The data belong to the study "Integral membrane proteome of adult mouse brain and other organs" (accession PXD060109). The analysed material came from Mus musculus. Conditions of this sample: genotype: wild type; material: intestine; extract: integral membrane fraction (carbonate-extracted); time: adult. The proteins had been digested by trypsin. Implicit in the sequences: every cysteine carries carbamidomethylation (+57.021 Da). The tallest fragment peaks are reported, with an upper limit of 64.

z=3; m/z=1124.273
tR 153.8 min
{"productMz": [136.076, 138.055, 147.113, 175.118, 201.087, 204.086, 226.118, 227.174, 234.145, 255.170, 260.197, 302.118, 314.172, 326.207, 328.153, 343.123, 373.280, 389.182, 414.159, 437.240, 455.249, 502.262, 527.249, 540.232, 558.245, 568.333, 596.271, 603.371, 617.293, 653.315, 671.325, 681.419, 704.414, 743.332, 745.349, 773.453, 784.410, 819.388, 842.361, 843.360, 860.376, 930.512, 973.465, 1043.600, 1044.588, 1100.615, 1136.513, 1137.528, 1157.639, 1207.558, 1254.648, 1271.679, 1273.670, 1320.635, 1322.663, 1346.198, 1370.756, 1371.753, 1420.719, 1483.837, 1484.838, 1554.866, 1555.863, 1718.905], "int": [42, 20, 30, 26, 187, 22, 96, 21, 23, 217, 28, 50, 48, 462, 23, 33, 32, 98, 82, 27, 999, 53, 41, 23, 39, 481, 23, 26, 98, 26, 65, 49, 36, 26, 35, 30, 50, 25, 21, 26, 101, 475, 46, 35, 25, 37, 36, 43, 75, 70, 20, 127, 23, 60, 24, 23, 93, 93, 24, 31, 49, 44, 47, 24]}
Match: [+27.9949]-ILAELLPQYLDQDLYAIVNGGIPETTELLK
Match probability: 0.90
Chemical formula: C155H248N34O49
Calculated monoisotopic mass: 3369.7959 Da
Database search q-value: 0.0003
Observed mass: 3369.797 Da
Fragment assignments: 136.076 = imm. Y, 147.113 = y1, 201.087 = internal AE, 226.118 = internal PQ, 227.174 = a2, 255.170 = b2, 260.197 = y2, 314.172 = internal LAE, 326.207 = b3, 328.153 = internal PET, 373.280 = y3, 389.182 = internal PQY, 437.240 = b4-H2O, 455.249 = b4, 502.262 = internal LPQY, 568.333 = b5, 603.371 = y5, 617.293 = internal PQYLD, 671.325 = internal PETTEL, 681.419 = b6, 704.414 = y6, 745.349 = internal PQYLDQ, 930.512 = y8, 1043.600 = y9, 1100.615 = y10, 1157.639 = y11, 1254.648 = y12-NH3, 1271.679 = y12, 1370.756 = y13, 1371.753 = y13 iso1, 1483.837 = y14, 1484.838 = y14 iso1, 1554.866 = y15, 1555.863 = y15 iso1